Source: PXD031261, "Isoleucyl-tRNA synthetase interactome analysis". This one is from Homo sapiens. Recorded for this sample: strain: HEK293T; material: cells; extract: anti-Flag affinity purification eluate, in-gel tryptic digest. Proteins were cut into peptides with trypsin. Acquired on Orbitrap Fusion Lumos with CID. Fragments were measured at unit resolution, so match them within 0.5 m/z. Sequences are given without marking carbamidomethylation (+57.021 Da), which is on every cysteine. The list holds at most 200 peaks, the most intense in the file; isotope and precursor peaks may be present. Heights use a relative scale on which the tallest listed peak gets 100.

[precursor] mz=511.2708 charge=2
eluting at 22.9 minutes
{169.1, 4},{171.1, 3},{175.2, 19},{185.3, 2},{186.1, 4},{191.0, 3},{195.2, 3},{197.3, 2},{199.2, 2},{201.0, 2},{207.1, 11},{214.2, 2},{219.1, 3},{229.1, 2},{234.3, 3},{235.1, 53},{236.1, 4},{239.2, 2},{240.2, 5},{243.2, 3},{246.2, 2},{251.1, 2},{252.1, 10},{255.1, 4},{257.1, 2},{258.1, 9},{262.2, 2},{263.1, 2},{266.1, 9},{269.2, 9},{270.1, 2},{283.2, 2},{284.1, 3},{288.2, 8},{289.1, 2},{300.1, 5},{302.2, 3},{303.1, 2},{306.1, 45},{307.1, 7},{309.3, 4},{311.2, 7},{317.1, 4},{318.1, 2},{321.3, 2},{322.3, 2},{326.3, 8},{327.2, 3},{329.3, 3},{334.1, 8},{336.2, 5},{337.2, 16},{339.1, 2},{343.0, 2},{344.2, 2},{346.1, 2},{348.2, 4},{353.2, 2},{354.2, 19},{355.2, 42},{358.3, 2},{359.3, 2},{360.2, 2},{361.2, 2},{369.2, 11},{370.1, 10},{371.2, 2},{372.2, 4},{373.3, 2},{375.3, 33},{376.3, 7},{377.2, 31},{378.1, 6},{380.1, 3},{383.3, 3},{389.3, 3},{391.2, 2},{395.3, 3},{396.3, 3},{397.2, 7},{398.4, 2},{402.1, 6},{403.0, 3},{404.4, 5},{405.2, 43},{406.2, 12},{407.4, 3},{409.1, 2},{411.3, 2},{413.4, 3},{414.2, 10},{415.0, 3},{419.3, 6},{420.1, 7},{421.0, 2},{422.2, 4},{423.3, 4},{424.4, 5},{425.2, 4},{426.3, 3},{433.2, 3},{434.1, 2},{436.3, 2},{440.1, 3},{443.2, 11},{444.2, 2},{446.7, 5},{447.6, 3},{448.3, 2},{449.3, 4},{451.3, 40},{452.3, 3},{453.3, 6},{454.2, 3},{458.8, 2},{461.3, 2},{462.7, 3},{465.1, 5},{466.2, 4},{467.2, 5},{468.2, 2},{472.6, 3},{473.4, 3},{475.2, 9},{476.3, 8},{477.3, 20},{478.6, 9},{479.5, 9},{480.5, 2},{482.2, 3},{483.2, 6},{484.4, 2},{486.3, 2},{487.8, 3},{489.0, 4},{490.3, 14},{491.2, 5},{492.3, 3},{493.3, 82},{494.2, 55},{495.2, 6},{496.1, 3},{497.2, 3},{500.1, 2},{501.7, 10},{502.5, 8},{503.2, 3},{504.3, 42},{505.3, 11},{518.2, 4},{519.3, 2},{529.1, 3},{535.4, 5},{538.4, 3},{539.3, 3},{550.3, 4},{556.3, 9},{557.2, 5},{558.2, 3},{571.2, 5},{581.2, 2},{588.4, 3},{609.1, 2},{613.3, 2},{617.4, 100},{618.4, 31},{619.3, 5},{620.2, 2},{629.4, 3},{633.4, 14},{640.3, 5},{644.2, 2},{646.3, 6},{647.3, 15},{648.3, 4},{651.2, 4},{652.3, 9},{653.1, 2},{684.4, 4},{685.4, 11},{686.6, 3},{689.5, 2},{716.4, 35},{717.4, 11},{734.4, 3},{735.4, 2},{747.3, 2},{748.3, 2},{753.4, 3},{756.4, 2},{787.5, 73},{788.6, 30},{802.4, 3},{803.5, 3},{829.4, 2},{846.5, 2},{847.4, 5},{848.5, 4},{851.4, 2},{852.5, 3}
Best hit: AM[Dioxidation]AVLESLR
ID confidence: 85%
Alternatives: none found
Modified residues: dioxidation on M2 | Formula: C42H76N12O15S | Share of listed intensity explained: 39% | Backbone bonds with an ion: 7 of 8 | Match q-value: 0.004 | Order not fixed by the main ion series: A1-M2
Peaks accounted for:
m/z 175.2: y1
m/z 207.1: a2
m/z 235.1: b2
m/z 288.2: y2
m/z 306.1: b3
m/z 375.3: y3
m/z 376.3: y3 isotope
m/z 405.2: b4
m/z 406.2: b4 isotope
m/z 490.3: a5
m/z 502.5: parent-H2O 2+
m/z 504.3: y4
m/z 505.3: y4 isotope
m/z 617.4: y5
m/z 618.4: y5 isotope
m/z 647.3: b6
m/z 648.3: b6 isotope
m/z 716.4: y6
m/z 717.4: y6 isotope
m/z 734.4: b7
m/z 787.5: y7
m/z 788.6: y7 isotope
m/z 829.4: b8-H2O
m/z 847.4: b8